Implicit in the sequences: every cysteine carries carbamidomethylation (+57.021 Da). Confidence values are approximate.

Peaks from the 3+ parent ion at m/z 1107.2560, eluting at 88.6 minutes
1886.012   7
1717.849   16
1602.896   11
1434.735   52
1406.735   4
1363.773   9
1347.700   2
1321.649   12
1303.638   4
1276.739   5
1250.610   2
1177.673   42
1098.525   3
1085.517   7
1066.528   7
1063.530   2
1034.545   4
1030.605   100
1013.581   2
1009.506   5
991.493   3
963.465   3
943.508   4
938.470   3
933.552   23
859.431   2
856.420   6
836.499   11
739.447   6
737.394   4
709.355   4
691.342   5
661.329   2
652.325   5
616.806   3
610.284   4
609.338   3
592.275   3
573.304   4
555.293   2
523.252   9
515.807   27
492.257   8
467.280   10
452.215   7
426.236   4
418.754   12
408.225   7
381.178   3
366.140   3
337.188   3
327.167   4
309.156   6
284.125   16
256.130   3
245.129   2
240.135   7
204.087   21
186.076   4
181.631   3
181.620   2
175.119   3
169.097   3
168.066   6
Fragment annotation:
ion	m/z
internal PA	169.10
y1	175.12
internal PAA	240.14
internal FP	245.13
internal PSA	256.13
internal PGE	284.13
internal PAAS	327.17
internal PGEP	381.18
y8(2+)	418.75
internal PAASV	426.24
internal PGEPA	452.22
y9(2+)	467.28
y10(2+)	515.81
internal PGEPAA	523.25
internal PAASVF	573.30
b6	609.34
b15-18(2+)	616.81
b16-18(2+)	652.33
b16(2+)	661.33
b8	737.39
y7	739.45
y8	836.50
b20(2+)	859.43
y9	933.55
b11	938.47
y19(2+)	943.51
b12-18	991.49
b12	1009.51
y10-17	1013.58
y10	1030.61
b13	1066.53
y11	1177.67
b15	1250.61
y12	1276.74
b16-18	1303.64
b16	1321.65
y30-17(2+)	1347.70
y13	1363.77
a17	1406.74
b17	1434.74
y16	1602.90
b20	1717.85
y19	1886.01
ID: SLSALHGAGGSAGPSALPGEPAASVFPPPPGPLLSR [90%]
Modifications: none
Explained intensity: 81%
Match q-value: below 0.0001
Protein match: Neuronal pentraxin receptor isoform X2 (Nptxr, A0A9J7FHX9)
Neutral mass: 3318.746 Da
Order not shown by the fragments: S1-H6, G7-A8, G9-S11, P14-S15, P18-E20, P21-A23, P30-S35

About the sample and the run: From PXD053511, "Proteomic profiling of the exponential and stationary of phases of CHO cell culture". The sample analysed here came from Cricetulus griseus. Digestion of the proteins employed trypsin. These are HCD spectra acquired on Orbitrap Eclipse.